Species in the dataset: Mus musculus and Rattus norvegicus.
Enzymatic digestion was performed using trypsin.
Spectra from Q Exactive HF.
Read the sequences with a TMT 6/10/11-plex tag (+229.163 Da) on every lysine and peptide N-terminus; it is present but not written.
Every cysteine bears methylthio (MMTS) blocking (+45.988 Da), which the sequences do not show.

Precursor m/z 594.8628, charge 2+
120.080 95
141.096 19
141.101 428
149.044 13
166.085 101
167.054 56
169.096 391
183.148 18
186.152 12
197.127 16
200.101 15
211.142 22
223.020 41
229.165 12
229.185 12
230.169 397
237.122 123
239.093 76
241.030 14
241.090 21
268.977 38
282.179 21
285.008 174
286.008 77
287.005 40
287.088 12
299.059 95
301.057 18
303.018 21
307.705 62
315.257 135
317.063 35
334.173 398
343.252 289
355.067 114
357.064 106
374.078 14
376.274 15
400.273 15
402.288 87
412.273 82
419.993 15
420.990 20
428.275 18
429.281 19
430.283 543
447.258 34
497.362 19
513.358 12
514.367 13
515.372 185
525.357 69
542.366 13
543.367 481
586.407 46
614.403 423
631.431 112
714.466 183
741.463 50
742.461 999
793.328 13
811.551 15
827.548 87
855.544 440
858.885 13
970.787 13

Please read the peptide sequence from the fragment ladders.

For precursor m/z 594.8628 and charge 2+: neutral mass 1187.711 Da.

y fragments, read from the C-terminus, starting with one water and one proton (19.018):
y1 166.085: +147.067 = F
y2 237.122: +71.037 = A
y3 334.173: +97.051 = P
y4 447.258: +113.085 = L/I
Delta (MH+ - last y): 741.46 = residues not identified by this step

With a proton (1.007) as the starting point, the b ladder from the N-terminus reads:
b1 343.252: +342.245 = L/I with the terminal +229.16
b2 430.283: +87.031 = S
b3 543.367: +113.084 = L/I
b4 614.403: +71.036 = A
b5 742.461: +128.058 = Q
b6 855.544: +113.083 = L/I
Subtracting water and the last b ion from MH+: 315.16 = residues not identified by this step

Assigned peptide LSLAQLPAF, theoretical mass 1187.712 Da. Caveat: nothing in these steps tells L from I.

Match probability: 0.99
Ions assigned:
| m/z | ion |
|---|---|
| 120.080 | Imm-F |
| 141.101 | PA-CO internal |
| 166.085 | y1+ |
| 169.096 | PA internal |
| 183.148 | LP-CO internal |
| 200.101 | AQ internal |
| 211.142 | LP internal |
| 230.169 | cleaved tag |
| 237.122 | y2+ |
| 282.179 | LPA internal |
| 315.257 | a1+ |
| 334.173 | y3+ |
| 343.252 | b1+ |
| 402.288 | a2+ |
| 412.273 | b2-H2O+ |
| 430.283 | b2+ |
| 447.258 | y4+ |
| 515.372 | a3+ |
| 525.357 | b3-H2O+ |
| 543.367 | b3+ |
| 586.407 | a4+ |
| 614.403 | b4+ |
| 714.466 | a5+ |
| 742.461 | b5+ |
| 827.548 | a6+ |
| 855.544 | b6+ |